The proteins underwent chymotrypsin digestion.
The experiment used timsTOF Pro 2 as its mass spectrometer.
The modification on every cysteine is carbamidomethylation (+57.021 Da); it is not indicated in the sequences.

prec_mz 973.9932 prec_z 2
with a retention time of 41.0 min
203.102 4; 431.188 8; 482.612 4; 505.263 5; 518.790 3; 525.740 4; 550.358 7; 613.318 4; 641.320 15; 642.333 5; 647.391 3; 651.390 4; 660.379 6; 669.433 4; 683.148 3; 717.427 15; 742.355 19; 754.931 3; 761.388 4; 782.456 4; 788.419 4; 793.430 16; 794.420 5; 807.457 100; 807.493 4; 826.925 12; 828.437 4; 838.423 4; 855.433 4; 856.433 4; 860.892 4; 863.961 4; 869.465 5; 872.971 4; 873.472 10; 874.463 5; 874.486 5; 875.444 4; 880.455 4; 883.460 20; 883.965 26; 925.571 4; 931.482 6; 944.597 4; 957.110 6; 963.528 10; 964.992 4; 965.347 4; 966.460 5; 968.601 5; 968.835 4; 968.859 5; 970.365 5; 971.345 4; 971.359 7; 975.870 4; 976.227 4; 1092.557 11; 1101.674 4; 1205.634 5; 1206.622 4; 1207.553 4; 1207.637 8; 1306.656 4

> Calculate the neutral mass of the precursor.
That works out to 1945.972 Da: (m/z − 1.00728) × 2.

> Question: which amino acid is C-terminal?
Tyrosine, symbol Y.

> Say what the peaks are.
* 641.320 = b6
* 642.333 = b6 iso1
* 742.355 = b7
* 793.430 = y6
* 794.420 = y6 iso1
* 807.457 = y14^2
* 826.925 = b15^2
* 855.433 = b8
* 863.961 = y15-18^2
* 872.971 = y15^2
* 874.463 = b16-18^2
* 883.460 = b16^2
* 883.965 = b16^2 iso1
* 963.528 = y8
* 964.992 = precursor-18^2
* 966.460 = b9-18
* 1092.557 = y9
* 1205.634 = y10
* 1206.622 = y10 iso1
* 1306.656 = y11

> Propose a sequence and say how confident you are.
{"SDMPPLTLEGIQDRVLY": "99%"}

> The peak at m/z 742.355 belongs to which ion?
That's b7 at m/z 742.355, in other words the first 7 residues (SDMPPLT), charge 1+.

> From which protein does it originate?
Acyl carrier protein, mitochondrial (NDUFAB1, O14561), residues 69 to 85.

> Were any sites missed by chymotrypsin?
Yes; the enzyme missed 3, after L6, L8 and L16.